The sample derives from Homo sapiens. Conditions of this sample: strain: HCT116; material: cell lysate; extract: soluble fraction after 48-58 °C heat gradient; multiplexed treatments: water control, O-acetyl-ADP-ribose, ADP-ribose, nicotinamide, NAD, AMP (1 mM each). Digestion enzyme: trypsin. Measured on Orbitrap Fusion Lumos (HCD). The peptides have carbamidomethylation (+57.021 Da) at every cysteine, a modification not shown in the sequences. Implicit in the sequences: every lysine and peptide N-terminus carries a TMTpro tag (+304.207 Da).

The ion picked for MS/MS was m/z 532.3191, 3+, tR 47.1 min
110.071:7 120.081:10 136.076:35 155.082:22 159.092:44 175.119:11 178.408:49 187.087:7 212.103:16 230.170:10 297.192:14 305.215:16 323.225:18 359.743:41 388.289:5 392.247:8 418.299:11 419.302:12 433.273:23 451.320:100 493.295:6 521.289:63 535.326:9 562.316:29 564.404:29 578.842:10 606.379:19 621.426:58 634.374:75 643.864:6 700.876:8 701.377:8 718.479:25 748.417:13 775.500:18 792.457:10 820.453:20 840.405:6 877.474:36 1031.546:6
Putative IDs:
* SEIWGPGLK | 0.99
Formula: C62[13C]14H121N13[15N]4O19 | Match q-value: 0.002 | From protein: Protein O-glucosyltransferase 2 (POGLUT2, Q6UW63) | Residues whose order the peaks leave open: none
Annotation: 155.08 [int(GP)], 159.09 [immonium W], 212.10 [int(GPG)], 305.22 [tag ion], 359.74 [y4^2], 392.25 [b1], 451.32 [y1], 493.30 [a2], 521.29 [b2], 564.40 [y2], 606.38 [a3], 621.43 [y3], 634.37 [b3], 718.48 [y4], 775.50 [y5], 792.46 [a4], 820.45 [b4], 877.47 [b5], 1031.55 [b7]